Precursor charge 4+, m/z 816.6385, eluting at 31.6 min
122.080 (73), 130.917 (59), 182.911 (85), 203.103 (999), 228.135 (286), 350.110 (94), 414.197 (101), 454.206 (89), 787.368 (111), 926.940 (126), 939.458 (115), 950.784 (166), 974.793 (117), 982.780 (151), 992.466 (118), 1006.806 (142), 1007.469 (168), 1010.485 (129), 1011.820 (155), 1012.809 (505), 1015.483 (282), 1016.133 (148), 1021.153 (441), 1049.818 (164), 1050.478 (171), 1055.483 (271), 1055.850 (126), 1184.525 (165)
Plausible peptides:
* VQDAVQQHQQKMC[+57.0215]WLKAEGPGRGDEPSPS | 60%
Measured neutral mass: 3262.525 Da
Interpreted peaks: 203.103 y2, 1055.483 y11, 1184.525 y12, 950.784 y25+++, 1012.809 y27+++, 228.135 b2, 414.197 b4, 1021.153 b27+++

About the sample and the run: The sample was obtained from Homo sapiens. Sample conditions: strain: HAP1; material: cells; genotype: ADO knockout, transfected with JUNB-FLAG plasmid; health: chronic myelogenous leukemia derived cell line; treatment: non-targeting control siRNA; dose: 25 nM siRNA; medium: IMDM; extract: JUNB-FLAG immunoprecipitation (Flag-Trap), Arg-C digest. Instrument used: Orbitrap Eclipse. Fragmentation used: HCD.